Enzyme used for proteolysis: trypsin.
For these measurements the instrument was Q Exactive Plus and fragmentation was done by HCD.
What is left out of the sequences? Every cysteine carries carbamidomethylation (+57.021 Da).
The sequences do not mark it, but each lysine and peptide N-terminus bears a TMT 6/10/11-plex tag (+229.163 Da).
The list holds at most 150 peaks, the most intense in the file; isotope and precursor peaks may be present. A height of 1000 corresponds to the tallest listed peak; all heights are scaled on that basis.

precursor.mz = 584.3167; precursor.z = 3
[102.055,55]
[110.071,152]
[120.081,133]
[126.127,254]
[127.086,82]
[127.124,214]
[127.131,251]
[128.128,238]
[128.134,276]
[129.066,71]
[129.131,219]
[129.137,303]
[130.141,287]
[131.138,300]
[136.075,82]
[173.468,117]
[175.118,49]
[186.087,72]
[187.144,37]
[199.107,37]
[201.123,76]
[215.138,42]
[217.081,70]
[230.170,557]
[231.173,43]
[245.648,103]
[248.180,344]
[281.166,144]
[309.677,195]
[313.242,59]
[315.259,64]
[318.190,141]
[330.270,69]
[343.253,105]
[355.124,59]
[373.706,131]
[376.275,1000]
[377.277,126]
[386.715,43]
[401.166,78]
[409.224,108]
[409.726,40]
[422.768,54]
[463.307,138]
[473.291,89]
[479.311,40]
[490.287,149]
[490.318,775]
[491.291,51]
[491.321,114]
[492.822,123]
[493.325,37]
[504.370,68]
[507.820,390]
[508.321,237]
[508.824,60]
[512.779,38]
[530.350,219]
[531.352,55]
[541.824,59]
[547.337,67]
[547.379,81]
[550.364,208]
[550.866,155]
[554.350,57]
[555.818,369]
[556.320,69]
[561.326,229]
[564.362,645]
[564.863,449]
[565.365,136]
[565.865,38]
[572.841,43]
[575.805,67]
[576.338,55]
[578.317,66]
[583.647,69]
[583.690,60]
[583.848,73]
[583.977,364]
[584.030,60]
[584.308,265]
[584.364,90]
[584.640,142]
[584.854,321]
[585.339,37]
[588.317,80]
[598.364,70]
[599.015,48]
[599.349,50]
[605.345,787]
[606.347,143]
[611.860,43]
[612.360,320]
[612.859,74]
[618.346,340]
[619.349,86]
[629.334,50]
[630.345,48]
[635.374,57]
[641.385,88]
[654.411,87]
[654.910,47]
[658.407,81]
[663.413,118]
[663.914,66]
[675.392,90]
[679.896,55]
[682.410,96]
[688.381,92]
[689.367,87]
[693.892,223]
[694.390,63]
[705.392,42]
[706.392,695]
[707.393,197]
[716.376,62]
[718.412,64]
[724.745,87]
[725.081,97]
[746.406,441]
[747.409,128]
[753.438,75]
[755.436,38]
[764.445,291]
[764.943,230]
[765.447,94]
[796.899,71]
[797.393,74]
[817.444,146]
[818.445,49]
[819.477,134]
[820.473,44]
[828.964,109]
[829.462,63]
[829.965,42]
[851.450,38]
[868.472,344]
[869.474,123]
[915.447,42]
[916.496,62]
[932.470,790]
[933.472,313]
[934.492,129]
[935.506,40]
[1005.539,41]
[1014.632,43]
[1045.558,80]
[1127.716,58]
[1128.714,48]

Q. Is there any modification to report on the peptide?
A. Yes. To be listed: oxidation on M2.

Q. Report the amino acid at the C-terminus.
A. K = lysine.

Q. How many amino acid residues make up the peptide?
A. Number of residues: 12.

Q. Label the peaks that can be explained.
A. 376.275 [y1], 932.470 [b7], 605.345 [y3], 490.318 [y2], 706.392 [y4], 230.170 [whole tag], 746.406 [b5], 868.472 [b7-CH4SO], 618.346 [b4], 933.472 [b7 isotope], 129.137 [reporter ion], 131.138 [reporter ion], 130.141 [reporter ion], 128.134 [reporter ion], 126.127 [reporter ion], 127.131 [reporter ion], 128.128 [reporter ion], 561.326 [b3], 129.131 [reporter ion], 127.124 [reporter ion], 707.393 [y4 isotope], 490.287 [b2], 817.444 [b6], 606.347 [y3 isotope], 819.477 [y5], 747.409 [b5 isotope], 377.277 [y1 isotope], 869.474 [b7-CH4SO isotope], 491.321 [y2 isotope], 343.253 [b1], 682.410 [b5-CH4SO], 688.381 [y4-H2O], 473.291 [y2-NH3], 689.367 [y4-NH3], 619.349 [b4 isotope], 588.317 [y3-NH3], 1045.558 [b8], 186.087 [int(GQ)], 129.066 [int(AG)], 217.081 [int(TD)], 578.317 [prec-H2O 3+], 315.259 [a1], 718.412 [a5], 916.496 [y6-H2O], 554.350 [b4-CH4SO], 491.291 [b2 isotope], 818.445 [b6 isotope], 820.473 [y5 isotope], 231.173 [whole tag isotope], 215.138 [int(LT)], 915.447 [b7-NH3], 1005.539 [y7], 187.144 [int(LT-CO)]

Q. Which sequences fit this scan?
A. IM[Oxidation]AGQADLTDNK
Conf.: 0.99
Other possibilities: none close